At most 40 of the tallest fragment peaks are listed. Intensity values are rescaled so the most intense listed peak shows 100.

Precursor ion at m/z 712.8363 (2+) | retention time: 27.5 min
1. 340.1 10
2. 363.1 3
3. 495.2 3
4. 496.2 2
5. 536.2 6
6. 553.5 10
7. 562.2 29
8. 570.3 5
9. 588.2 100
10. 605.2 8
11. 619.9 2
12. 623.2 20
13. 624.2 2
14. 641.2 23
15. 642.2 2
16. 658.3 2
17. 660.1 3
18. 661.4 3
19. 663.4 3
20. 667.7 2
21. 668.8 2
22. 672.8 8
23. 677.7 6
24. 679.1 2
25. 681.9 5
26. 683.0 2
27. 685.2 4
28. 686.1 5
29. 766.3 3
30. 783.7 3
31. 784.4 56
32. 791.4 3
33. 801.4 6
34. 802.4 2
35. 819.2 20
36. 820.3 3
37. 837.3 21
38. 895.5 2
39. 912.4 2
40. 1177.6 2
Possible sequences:
  [Formyl]-TGDPNQPVPQDTK (prob. 75%)
  T[Formyl]GDPNQPVPQDTK (prob. 10%)
The site of the modification is ambiguous.
Measured neutral mass: 1423.658 Da
Ion assignments for the first candidate: 363.1 is y3, 495.2 is b5-H2O, 553.5 is y10-H2O++, 562.2 is y10++, 570.3 is y5-H2O, 588.2 is y5, 623.2 is b6-H2O, 641.2 is b6, 642.2 is b6 isotope, 766.3 is y7-H2O, 784.4 is y7, 819.2 is b8-H2O, 837.3 is b8, 895.5 is y8-NH3, 912.4 is y8, 1177.6 is b11

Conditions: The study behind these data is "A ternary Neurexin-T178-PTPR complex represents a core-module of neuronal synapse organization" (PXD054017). The study's record names Mus musculus and Rattus norvegicus. The sample: material: brain membrane fraction; treatment: affinity purification with anti-GBRA1; method: Orbitrap Elite, CID top10. Protein digestion was performed with trypsin. Low-resolution MS/MS; allow 0.5 m/z on fragment masses.